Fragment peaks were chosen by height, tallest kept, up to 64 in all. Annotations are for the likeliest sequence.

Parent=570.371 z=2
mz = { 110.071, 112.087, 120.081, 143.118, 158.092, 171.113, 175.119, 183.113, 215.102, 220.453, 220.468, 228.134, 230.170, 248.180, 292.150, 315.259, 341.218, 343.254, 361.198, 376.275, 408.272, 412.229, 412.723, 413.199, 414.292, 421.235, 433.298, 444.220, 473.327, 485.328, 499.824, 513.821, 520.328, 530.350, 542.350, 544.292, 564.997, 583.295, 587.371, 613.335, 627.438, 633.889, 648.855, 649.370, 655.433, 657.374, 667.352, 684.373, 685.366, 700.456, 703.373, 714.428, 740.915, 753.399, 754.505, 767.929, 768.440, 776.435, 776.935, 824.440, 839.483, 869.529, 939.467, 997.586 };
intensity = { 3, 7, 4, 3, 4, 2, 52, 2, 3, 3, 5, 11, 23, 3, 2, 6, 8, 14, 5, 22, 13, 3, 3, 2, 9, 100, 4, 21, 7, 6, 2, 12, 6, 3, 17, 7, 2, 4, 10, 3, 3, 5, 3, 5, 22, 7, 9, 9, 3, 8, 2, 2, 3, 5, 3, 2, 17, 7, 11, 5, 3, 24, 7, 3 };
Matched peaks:
b2	228.134
intact tag	230.170
b3	341.218
y1	376.275
y2	473.327
y3	530.350
y4	587.371
y5	700.456
Candidate: LNLVLGGPK[TMT6plex] (prob. 0.90)
PTMs: a TMT 6/10/11-plex tag on K9; Formula: C50[13C]4H95N12[15N]O13; Calculated mass: 1138.7277 Da; Matched intensity: 16%; Cleavages seen: 7 of 8; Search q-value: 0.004; From protein: Flagellar protein FliL (E8L03_14205, A0ABX6NM83); Position in protein: 130-138; Taxon: Oceanidesulfovibrio marinus; Measured neutral mass: 1138.727 Da; Stretches of unproven order: L1-N2

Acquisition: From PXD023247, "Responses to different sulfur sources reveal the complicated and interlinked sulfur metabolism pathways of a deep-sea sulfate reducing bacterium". Sample origin: Oceanidesulfovibrio marinus. Enzyme used for proteolysis: trypsin. Fragment spectra were generated by HCD and measured on Q Exactive Plus.